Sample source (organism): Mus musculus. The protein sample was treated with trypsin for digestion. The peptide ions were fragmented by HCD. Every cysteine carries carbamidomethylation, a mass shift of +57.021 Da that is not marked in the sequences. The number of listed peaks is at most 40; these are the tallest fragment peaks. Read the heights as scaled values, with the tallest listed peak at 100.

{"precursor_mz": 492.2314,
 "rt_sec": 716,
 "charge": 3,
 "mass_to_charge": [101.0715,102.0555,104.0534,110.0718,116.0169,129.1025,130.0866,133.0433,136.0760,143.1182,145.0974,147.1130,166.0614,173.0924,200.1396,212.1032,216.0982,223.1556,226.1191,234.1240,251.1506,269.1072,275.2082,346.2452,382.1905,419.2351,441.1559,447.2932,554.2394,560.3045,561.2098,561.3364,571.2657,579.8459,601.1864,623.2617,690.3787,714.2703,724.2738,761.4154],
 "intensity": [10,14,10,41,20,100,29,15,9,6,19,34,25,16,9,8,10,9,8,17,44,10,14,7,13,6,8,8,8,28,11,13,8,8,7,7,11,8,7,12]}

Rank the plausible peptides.
IHMGN(deam)CAENTAKK
Confidence: 95%
Close rivals: n/a

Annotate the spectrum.
E immonium (102.06); M immonium (104.05); H immonium (110.07); y1-H2O (129.10); y1-NH3 (130.09); C(cam) immonium (133.04); TA-CO internal (145.10); y1 (147.11); TA internal (173.09); AK internal (200.14); NT internal (216.10); a2 (223.16); b2 (251.15); b5-NH3++ (269.11); y2 (275.21); y3 (346.25); b3 (382.19); HMGN(deam) internal (441.16); y4 (447.29); b5 (554.24); y5 (561.34); y6 (690.38); b6 (714.27); y7 (761.42)

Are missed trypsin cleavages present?
1 missed, following K12.

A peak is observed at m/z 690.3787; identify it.
That peak, m/z 690.3787, is y6: the last 6 residues (ENTAKK), charge 1+.

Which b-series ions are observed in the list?
b2, b3, b5 and b6.